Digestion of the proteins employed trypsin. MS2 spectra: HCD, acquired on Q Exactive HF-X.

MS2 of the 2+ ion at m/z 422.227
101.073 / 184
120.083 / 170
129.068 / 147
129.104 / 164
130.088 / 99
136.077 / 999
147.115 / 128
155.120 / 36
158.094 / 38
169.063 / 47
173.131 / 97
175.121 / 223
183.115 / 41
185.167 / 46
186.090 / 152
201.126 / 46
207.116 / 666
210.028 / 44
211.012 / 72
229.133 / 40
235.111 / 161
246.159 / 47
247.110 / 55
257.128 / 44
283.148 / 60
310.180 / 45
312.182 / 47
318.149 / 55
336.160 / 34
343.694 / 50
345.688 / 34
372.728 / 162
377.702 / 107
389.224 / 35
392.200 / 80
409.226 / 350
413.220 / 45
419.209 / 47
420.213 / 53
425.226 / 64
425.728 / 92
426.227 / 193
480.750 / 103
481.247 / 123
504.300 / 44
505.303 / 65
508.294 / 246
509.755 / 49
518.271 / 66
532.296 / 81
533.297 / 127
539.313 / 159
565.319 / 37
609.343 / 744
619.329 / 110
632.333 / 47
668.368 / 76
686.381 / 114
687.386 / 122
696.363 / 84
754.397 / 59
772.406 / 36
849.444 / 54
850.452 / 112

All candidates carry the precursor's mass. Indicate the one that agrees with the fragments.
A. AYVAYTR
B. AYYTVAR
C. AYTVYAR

(C)

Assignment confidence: very strong, 99%
Interpreted peaks:
  175.121 y_1+
  246.159 y_2+
  409.226 y_3+
  508.294 y_4+
  609.343 y_5+
  772.406 y_6+
  235.111 b_2+
  336.160 b_3+
  158.094 y_1-NH3+
  229.133 y_2-NH3+
  392.200 y_3-NH3+
  754.397 y_6-H2O+
  377.702 y_6-H2O++
  318.149 b_3-H2O+
  207.116 a_2+
  413.220 p-H2O++
  173.131 int TV-CO
  183.115 int TV-H2O
  201.126 int TV
  136.077 Imm-Y